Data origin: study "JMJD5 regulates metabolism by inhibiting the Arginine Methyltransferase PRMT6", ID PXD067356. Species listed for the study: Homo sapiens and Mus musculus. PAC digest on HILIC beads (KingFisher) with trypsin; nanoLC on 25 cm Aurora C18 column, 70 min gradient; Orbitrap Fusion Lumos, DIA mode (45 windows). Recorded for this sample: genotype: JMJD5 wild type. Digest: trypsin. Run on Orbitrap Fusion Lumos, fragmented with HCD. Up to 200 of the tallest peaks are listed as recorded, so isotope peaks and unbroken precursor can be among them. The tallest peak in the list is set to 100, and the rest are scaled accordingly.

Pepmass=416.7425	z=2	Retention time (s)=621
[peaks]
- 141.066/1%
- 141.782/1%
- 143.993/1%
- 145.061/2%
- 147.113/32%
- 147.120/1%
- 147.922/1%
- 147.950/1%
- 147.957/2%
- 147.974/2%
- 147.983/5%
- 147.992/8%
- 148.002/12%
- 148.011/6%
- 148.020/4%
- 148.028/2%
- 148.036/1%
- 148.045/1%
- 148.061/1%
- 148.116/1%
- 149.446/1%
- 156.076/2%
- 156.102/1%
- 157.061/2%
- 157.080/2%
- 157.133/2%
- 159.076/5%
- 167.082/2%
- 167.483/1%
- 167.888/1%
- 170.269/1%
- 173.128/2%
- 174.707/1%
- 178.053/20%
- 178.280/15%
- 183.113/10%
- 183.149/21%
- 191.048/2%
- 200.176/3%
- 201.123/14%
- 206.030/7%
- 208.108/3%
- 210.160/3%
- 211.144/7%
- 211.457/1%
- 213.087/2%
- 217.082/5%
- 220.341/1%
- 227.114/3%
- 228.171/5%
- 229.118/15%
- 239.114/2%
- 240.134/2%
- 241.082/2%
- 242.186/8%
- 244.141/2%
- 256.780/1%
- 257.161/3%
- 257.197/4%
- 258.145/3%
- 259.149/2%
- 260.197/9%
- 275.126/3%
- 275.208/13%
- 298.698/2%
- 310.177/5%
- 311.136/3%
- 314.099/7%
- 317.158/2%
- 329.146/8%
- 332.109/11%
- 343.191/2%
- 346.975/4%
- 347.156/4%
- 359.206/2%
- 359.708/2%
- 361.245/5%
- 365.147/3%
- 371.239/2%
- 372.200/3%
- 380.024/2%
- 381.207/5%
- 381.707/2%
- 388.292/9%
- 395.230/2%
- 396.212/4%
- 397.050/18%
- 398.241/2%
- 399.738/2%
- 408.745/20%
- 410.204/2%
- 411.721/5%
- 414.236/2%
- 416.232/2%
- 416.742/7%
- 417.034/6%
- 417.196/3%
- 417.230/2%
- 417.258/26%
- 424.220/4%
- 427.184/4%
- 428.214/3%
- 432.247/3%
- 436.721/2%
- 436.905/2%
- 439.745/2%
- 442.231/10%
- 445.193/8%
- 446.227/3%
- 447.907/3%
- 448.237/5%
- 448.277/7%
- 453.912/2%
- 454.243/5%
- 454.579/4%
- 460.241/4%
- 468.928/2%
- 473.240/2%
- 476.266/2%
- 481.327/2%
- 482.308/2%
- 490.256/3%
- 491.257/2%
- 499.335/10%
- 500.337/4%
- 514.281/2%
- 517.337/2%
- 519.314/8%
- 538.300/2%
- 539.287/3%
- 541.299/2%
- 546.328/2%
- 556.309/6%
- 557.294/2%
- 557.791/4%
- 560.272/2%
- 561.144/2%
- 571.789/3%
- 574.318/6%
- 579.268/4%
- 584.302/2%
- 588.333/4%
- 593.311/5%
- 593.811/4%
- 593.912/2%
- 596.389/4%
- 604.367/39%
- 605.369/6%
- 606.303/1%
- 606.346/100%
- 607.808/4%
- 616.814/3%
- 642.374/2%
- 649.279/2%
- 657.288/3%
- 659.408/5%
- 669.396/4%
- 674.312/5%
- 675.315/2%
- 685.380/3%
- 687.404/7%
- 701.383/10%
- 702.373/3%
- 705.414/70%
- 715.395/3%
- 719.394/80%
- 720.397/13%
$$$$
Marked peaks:
147.113	y1+
201.123	a2+
229.118	b2+
257.197	y2-H2O+
275.208	y2+
314.099	int DSE-H2O
332.109	int DSE
388.292	y3+
416.742	prec++
417.196	a4+
427.184	b4-H2O+
445.193	b4+
517.337	y4+
604.367	y5+
605.369	y5+ isotope
701.383	y6-H2O+
702.373	y6-NH3+
719.394	y6+
720.397	y6+ isotope
Top hit: IDSEIKK - 90%
PTMs: none
Calculated mass: 831.4702 Da
Error: +0.3 ppm
Bonds covered: 6 of 6
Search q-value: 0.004
Residues the ladder does not order: none
Another precursor seems to contribute: KVSASTLK/2 at m/z 417.26, with b2+ 228.171, y2+ 260.197, y3+ 361.245, y4+ 448.277, y5+ 519.314, b6+ 574.318, y6+ 606.346, b7+ 687.404, y7+ 705.414